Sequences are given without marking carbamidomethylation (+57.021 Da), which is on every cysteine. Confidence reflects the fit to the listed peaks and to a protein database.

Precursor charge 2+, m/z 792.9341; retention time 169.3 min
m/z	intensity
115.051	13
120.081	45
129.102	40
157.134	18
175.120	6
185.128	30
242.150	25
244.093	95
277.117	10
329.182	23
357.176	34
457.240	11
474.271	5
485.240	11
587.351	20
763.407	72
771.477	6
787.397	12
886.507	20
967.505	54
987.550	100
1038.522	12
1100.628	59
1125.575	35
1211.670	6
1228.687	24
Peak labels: 474.27: y4+, 587.35: y5+ +L, 771.48: y7+ +AL, 886.51: y8+ +D, 987.55: y9+ +T, 1100.63: y10+ +I, 1228.69: y11+ +Q, 115.05: b2+ +GG, 244.09: b3+ +E, 357.18: b4+ +I, 485.24: b5+ +Q, 129.10: y1-H2O+, 329.18: y3-NH3+, 457.24: y4-NH3+, 1211.67: y11-NH3+, 157.13: internal AL-CO, 185.13: internal AL, 242.15: internal IQ
Call: GGEIQITDALLQQAK (confidence 0.99)
Modifications: none; Chemical formula: C68H117N19O24; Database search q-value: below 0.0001; Protein: UTP--glucose-1-phosphate uridylyltransferase (galU, Q88GA4); Location: 225-239; Taxon: Pseudomonas putida; Observed mass: 1583.854 Da

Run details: The sample comes from Pseudomonas putida KT2440. Recorded for this sample: strain: PaW85 (KT2440 isogenic); material: whole cells; genotype: rluA deletion; medium: M9 glucose + casamino acids; time: mid-log phase. Protease used: trypsin. Measurements were performed with LTQ Orbitrap XL as the instrument.